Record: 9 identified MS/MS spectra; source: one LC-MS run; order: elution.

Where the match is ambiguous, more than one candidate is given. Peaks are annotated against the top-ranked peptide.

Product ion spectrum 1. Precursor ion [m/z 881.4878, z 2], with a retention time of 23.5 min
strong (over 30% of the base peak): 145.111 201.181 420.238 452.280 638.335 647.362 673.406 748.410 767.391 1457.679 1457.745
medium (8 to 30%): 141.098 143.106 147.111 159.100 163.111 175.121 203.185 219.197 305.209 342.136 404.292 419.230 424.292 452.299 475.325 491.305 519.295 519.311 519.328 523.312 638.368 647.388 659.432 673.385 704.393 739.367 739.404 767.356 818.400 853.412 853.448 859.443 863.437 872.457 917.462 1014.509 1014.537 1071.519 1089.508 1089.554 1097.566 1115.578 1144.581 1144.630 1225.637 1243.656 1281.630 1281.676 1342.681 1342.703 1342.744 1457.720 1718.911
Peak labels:
175.121  y1
420.238  b1
491.305  a2
519.311  b2
647.362  b3
673.406  y6
748.410  b4
872.457  precursor-H2O(2+)
917.462  y8
1014.509  y9
1071.519  b7-H2O
1089.554  b7
1097.566  y10-H2O
1115.578  y10
1225.637  y11-H2O
1243.656  y11
1342.703  y12
Proposed peptide: (itraq8)-DVQTPEDILNASR (0.99)
Calculated mass: 1760.9211 Da

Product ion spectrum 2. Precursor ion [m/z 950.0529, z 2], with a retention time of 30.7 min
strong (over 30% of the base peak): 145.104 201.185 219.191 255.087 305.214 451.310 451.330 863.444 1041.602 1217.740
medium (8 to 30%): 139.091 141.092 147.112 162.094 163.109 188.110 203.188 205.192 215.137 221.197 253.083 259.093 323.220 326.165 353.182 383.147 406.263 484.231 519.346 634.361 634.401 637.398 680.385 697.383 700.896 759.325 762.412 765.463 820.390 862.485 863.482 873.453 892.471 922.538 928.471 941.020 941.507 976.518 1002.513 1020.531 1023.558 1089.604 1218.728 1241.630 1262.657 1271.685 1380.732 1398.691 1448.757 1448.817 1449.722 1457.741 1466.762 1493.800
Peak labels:
305.214  whole tag
406.263  b1
451.310  y1
519.346  b2
634.361  b3
697.383  y3
863.444  b5
941.020  precursor-H2O(2+)
976.518  b6
1089.604  b7
1380.732  y9
1448.757  b10
1493.800  y10
Proposed peptide: (itraq8)-TIDNDILLMDK(itraq8) (0.99)
Calculated mass: 1898.0644 Da; Protein's organism: Arachis hypogaea

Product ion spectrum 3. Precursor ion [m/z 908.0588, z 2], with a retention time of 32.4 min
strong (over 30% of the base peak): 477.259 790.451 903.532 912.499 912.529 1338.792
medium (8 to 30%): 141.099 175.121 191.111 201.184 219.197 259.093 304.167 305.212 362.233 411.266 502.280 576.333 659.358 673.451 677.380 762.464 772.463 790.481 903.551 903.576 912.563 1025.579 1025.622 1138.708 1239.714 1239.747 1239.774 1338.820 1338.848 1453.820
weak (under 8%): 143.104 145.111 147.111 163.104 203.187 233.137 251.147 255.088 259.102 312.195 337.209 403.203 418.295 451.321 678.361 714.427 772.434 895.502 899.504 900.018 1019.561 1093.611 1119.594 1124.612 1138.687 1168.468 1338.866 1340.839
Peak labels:
175.121  y1
305.212  whole tag
312.195  LPT internal
362.233  b1
403.203  y3
477.259  b2
502.280  y4
576.333  b3
659.358  b4-H2O
677.380  b4
714.427  y6
762.464  a5
772.463  b5-H2O
790.451  b5
895.502  y8-NH3
903.551  b6
912.529  y8
1025.622  y9
1138.687  y10
1239.747  y11
1338.820  y12
1453.820  y13
Proposed peptide: (itraq8)-GDVTILPTLVVNNR (0.99)
Calculated mass: 1814.0569 Da

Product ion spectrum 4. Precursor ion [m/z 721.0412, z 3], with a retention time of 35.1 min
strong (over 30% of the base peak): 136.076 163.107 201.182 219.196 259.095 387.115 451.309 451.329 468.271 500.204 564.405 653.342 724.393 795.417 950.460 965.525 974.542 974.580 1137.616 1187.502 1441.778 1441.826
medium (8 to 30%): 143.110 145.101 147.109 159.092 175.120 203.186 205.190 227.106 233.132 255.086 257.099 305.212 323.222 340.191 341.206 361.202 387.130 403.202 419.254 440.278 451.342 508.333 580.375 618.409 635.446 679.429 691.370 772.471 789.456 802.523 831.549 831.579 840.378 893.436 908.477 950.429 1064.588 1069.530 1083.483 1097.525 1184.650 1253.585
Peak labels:
136.076  immonium Y
175.120  y1
305.212  whole tag
419.254  b1
653.342  y5
691.370  b4
795.417  y7
893.436  b6
950.460  b7
965.525  y9
1064.588  y10
1069.530  a8
1097.525  b8
1253.585  b10
Proposed peptide: (itraq8)-NSGQSDGFVGIAAPYFAR (0.99)
Calculated mass: 2160.0907 Da

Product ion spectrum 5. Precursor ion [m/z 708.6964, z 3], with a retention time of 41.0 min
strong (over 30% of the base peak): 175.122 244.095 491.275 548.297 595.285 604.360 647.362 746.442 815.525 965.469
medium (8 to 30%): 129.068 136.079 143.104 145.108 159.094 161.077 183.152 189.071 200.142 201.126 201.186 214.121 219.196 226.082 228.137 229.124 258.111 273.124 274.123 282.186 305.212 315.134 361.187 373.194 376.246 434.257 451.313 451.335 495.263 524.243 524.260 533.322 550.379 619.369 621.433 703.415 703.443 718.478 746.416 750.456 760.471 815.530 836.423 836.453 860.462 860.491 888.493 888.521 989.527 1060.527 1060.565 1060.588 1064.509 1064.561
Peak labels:
136.079  immonium Y
175.122  y1
214.121  VN internal
226.082  NE-H2O internal
244.095  NE internal
258.111  EQ internal
273.124  y2-NH3
305.212  whole tag
361.187  y3
376.246  b1
491.275  b2
524.243  y4
524.260  y9-NH3(2+)
548.297  b3
595.285  y5
619.369  a4
647.362  b4
746.442  b5
836.423  y7
860.491  b6
965.469  y8
989.527  b7
1060.565  b8
Proposed peptide: (itraq8)-ADGVVNEAVEQIAYADR (0.99)
Calculated mass: 2123.0802 Da

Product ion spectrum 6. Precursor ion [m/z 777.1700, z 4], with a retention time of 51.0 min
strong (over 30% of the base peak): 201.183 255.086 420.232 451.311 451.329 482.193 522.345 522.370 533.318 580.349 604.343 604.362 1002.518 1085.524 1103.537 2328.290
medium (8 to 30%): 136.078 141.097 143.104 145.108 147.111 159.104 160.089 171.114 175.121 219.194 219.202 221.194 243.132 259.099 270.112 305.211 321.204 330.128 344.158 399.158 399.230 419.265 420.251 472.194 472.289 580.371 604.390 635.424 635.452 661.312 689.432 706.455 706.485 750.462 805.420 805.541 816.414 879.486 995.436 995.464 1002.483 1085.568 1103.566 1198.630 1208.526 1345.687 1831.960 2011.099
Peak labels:
305.211  whole tag
420.232  b1
451.311  y1
522.345  y2
533.318  b2
604.362  b3
635.452  y3
706.485  y4
805.541  y5
1002.518  b7
1085.524  b8-H2O
1103.566  b8
1198.630  b9-H2O
1345.687  b10
Proposed peptide: (itraq8)-DIAPDGETLEEANANLDEVVALAK(itraq8) (0.90)
Calculated mass: 3104.6339 Da

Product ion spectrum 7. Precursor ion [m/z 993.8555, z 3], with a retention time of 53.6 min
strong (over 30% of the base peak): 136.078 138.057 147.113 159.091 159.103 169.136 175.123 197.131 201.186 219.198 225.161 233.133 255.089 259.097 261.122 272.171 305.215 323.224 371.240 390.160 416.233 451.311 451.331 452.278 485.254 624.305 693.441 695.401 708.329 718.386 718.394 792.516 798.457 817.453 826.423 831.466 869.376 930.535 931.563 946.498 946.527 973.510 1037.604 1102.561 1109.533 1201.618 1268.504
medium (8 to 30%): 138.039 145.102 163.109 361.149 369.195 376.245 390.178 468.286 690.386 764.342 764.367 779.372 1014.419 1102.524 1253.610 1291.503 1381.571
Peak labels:
272.171  y2
305.215  whole tag
371.240  y3
695.401  b3
946.498  y8
973.510  b5
1102.561  b6
1201.618  b7
1253.610  y11
Proposed peptide: (itraq8)-YLNMFEVPVANGSGSYPYSLDVPR (0.90)
Calculated mass: 2978.4791 Da

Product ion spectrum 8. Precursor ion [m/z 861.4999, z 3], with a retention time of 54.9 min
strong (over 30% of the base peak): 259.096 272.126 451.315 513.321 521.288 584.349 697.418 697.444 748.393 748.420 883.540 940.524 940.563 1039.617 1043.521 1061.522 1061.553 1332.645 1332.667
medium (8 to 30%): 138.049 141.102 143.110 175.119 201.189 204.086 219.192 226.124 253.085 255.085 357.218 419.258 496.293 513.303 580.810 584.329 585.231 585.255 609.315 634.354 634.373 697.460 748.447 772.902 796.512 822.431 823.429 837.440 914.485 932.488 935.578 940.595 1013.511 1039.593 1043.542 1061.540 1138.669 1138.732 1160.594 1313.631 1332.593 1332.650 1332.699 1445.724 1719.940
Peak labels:
175.119  y1
272.126  VGD internal
357.218  GSVL internal
496.293  y5-NH3
513.321  y5
584.349  y6
585.255  PSEVGD internal
697.444  y7
796.512  y8
883.540  y9
914.485  b6-NH3
940.563  y10
1039.617  y11
1043.521  b7-NH3
Proposed peptide: (itraq8)-TNLNPSEVGDIVVGSVLAPGALR (0.85)
Calculated mass: 2581.4382 Da; Protein's organism: Arachis hypogaea

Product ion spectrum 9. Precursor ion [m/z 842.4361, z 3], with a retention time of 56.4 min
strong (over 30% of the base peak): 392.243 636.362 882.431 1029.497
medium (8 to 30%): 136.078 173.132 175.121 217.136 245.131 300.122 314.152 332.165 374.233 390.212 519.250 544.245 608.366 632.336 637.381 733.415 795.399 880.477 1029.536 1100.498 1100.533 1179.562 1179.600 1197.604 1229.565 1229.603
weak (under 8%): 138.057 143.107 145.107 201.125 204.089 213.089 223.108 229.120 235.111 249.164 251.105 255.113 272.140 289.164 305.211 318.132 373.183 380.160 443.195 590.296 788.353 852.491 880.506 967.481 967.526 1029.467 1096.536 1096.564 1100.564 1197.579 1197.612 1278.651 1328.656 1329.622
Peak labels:
136.078  immonium Y
175.121  y1
201.125  TV internal
223.108  SY-CO internal
229.120  VE internal
251.105  SY internal
272.140  y2-NH3
289.164  y2
305.211  whole tag
318.132  SET internal
373.183  y3-NH3
390.212  y3
392.243  b1
519.250  y4
608.366  a3
632.336  y5
636.362  b3
733.415  b4
795.399  y6
852.491  a5
880.477  b5
882.431  y7
967.526  b6
1029.497  y8
1096.564  b7
1100.533  y9
1179.600  b8-H2O
1197.612  b8
1229.565  y10
1278.651  b9-H2O
1328.656  y11
Proposed peptide: (itraq8)-SPFPFSETVEAFSYLETNR (0.99)
Calculated mass: 2524.2429 Da; Protein's organism: Arachis hypogaea

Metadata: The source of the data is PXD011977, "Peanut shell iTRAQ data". Source organism: Arachis hypogaea. Sample conditions: run type: fraction series; material: shell; extract: high-pH reversed-phase peptide fraction; itraq channels: mixed treatment conditions. Protein cleavage by trypsin. Spectra from TripleTOF 5600.